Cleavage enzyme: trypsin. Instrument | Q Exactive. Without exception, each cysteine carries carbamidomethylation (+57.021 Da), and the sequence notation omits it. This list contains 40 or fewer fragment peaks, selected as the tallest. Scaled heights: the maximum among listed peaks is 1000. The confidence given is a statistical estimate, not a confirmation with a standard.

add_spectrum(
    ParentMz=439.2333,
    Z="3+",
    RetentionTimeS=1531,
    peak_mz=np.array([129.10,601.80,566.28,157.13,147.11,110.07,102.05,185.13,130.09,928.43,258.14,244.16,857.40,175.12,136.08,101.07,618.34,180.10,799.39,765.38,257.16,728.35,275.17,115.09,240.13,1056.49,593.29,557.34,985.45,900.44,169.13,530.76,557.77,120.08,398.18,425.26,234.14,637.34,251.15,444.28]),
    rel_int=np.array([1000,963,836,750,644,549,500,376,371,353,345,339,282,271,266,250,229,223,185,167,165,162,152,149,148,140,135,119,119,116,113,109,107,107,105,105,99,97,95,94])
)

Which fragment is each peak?
147.11: y1
275.17: y2
530.76: y8++
566.28: y9++
601.80: y10++
185.13: b2
129.10: y1-H2O
130.09: y1-NH3
257.16: y2-H2O
258.14: y2-NH3
557.77: y9-NH3++
593.29: y10-NH3++
157.13: a2
101.07: imm(Q)
102.05: imm(E)

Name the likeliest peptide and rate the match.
{"LAALREEEEQK": "confident, 99%"}

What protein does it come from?
Tripartite motif containing 35-12 (A0A671WMY2), residues 225 to 235 (other genes whose proteins hold it: 9).

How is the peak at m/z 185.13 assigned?
m/z 185.13 corresponds to b2, i.e. the first 2 residues (LA), charge 1+.

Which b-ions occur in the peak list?
b2.